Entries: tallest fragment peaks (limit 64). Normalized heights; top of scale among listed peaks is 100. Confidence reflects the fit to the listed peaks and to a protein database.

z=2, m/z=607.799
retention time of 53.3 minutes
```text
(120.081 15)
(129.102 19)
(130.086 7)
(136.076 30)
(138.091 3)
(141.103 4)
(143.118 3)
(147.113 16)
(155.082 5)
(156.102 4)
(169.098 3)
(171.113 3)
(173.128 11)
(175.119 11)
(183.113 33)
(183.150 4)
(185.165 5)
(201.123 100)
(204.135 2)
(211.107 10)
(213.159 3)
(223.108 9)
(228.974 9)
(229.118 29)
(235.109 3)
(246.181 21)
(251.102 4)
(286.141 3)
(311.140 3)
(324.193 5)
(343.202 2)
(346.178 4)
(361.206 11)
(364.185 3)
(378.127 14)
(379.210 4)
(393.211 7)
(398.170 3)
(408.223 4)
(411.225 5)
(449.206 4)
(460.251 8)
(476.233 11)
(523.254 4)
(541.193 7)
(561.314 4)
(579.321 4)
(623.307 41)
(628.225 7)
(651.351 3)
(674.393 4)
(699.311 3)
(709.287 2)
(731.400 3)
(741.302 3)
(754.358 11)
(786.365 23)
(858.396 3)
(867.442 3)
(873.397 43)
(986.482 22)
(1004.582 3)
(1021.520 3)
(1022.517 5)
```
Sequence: EVLSYFDDVK [secure, 99%]
Molecular formula: C56H83N11O19
Monoisotopic mass: 1213.5867 Da
Backbone bonds with an ion: 8 of 9
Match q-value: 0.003
Measured neutral mass: 1213.583 Da
Order not fixed by the main ion series: E1-V2
What each peak is:
```text
(120.081 15) "immonium F"
(129.102 19) "y1-H2O"
(130.086 7) "y1-NH3"
(136.076 30) "immonium Y"
(138.091 3) "n/a"
(141.103 4) "n/a"
(143.118 3) "n/a"
(147.113 16) "y1"
(155.082 5) "n/a"
(156.102 4) "n/a"
(169.098 3) "n/a"
(171.113 3) "n/a"
(173.128 11) "n/a"
(175.119 11) "n/a"
(183.113 33) "n/a"
(183.150 4) "n/a"
(185.165 5) "internal VL-CO"
(201.123 100) "a2"
(204.135 2) "n/a"
(211.107 10) "b2-H2O"
(213.159 3) "internal VL"
(223.108 9) "internal SY-CO"
(228.974 9) "n/a"
(229.118 29) "b2"
(235.109 3) "n/a"
(246.181 21) "y2"
(251.102 4) "internal SY"
(286.141 3) "n/a"
(311.140 3) "internal YF"
(324.193 5) "b3-H2O"
(343.202 2) "n/a"
(346.178 4) "internal LSY-H2O"
(361.206 11) "y3"
(364.185 3) "internal LSY"
(378.127 14) "internal FDD"
(379.210 4) "n/a"
(393.211 7) "n/a"
(398.170 3) "internal SYF"
(408.223 4) "n/a"
(411.225 5) "b4-H2O"
(449.206 4) "n/a"
(460.251 8) "n/a"
(476.233 11) "y4"
(523.254 4) "n/a"
(541.193 7) "internal YFDD"
(561.314 4) "n/a"
(579.321 4) "n/a"
(623.307 41) "y5"
(628.225 7) "n/a"
(651.351 3) "n/a"
(674.393 4) "n/a"
(699.311 3) "n/a"
(709.287 2) "n/a"
(731.400 3) "n/a"
(741.302 3) "n/a"
(754.358 11) "n/a"
(786.365 23) "y6"
(858.396 3) "n/a"
(867.442 3) "n/a"
(873.397 43) "y7"
(986.482 22) "y8"
(1004.582 3) "n/a"
(1021.520 3) "n/a"
(1022.517 5) "n/a"
```

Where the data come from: Recorded for this sample: organism: Metallosphaera javensis and Candidatus Micrarchaeota ARM-1; material: whole cells; treatment: co-culture with symbiont ARM-1. The digestion used trypsin. MS/MS on Orbitrap Exploris 480, fragmentation by HCD.